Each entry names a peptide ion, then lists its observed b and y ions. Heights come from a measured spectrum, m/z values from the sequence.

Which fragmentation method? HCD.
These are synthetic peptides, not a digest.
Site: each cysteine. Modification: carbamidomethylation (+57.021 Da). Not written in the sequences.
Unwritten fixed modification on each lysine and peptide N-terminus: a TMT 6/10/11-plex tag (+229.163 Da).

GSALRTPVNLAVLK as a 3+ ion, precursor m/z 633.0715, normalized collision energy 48
287.192 16 b_1
357.727 27 b_5 2+
374.224 26 b_2
376.276 100 y_1
408.250 8 b_6 2+
445.261 73 b_3
456.777 1 b_7 2+
489.360 60 y_2
506.311 8 b_8 2+
558.345 41 b_4
563.333 51 b_9 2+
588.428 26 y_3
619.875 26 b_10 2+
655.393 28 b_11 2+
659.465 23 y_4
670.435 3 y_10 2+
704.927 5 b_12 2+
714.446 5 b_5
772.549 5 y_5
815.494 2 b_6
886.592 5 y_6
985.661 1 y_7
1011.615 2 b_8
1082.714 3 y_8
1125.658 7 b_9
1238.742 2 b_10
1309.779 3 b_11
1408.847 1 b_12

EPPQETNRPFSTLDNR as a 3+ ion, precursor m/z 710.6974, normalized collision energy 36
175.119 13 y_1
289.162 100 y_2
359.213 48 b_1
456.266 9 b_2
475.241 2 y_8 2+
517.273 2 y_4
591.309 15 b_8 2+
618.321 2 y_5
660.836 10 y_11 2+
681.377 7 b_4
705.353 17 y_6
713.370 2 b_10 2+
725.358 2 y_12 2+
756.886 2 b_11 2+
789.387 2 y_13 2+
807.410 7 b_12 2+
810.419 8 b_5
837.913 6 y_14 2+
852.421 4 y_7
863.952 4 b_13 2+
886.440 57 y_15 2+
911.467 2 b_6
921.465 62 b_14 2+
949.474 26 y_8
978.487 9 b_15 2+
1025.510 3 b_7

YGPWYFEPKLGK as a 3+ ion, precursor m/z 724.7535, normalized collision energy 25
393.234 16 b_1
433.297 7 y_2
450.255 8 b_2
500.850 100 y_5 2+
546.381 6 y_3
565.371 9 y_6 2+
638.905 8 y_7 2+
720.437 7 y_8 2+
733.387 7 b_4
813.940 8 b_9 2+
870.482 8 b_10 2+
890.514 24 y_11 2+
896.450 11 b_5
1000.692 12 y_5
1043.519 7 b_6
1172.561 35 b_7

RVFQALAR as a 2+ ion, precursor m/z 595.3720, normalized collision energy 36
175.119 100 y_1
246.156 8 y_2
359.240 4 y_3
380.737 27 b_4 2+
386.271 16 b_1
416.256 33 b_5 2+
430.277 7 y_4
472.798 20 b_6 2+
485.340 2 b_2
508.316 12 b_7 2+
558.336 6 y_5

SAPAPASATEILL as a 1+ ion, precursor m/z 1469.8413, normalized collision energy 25
317.202 7 b_1
388.239 29 b_2
485.292 4 b_3
556.329 51 b_4
653.382 2 b_5
724.419 28 b_6
811.451 20 b_7
882.488 28 b_8
914.519 21 y_9
983.536 20 b_9
1082.609 40 y_11
1112.578 61 b_10
1153.646 18 y_12
1225.663 98 b_11
1338.747 100 b_12

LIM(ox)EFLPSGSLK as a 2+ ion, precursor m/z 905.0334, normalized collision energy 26
343.254 28 b_1
376.276 23 y_1
456.338 31 b_2
489.360 6 y_2
576.392 3 y_3
603.374 8 b_3
633.413 7 y_4
720.445 3 y_5
732.416 14 b_4
733.910 1 y_11 2+
817.498 100 y_6
879.485 18 b_5
930.582 19 y_7
992.569 47 b_6
1077.651 11 y_8
1176.654 2 b_8
1206.693 7 y_9
1233.675 1 b_9
1320.707 2 b_10
1353.729 8 y_10
1433.791 4 b_11
1466.813 5 y_11

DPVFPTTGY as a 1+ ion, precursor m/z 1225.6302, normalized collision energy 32
182.081 1 y_1
239.103 2 y_2
340.150 4 y_3
345.197 66 b_1
441.198 1 y_4
442.250 16 b_2
538.251 28 y_5
541.318 72 b_3
685.319 15 y_6
688.387 100 b_4
785.440 5 b_5
881.440 8 y_8
886.487 8 b_6
987.535 6 b_7
1044.556 4 b_8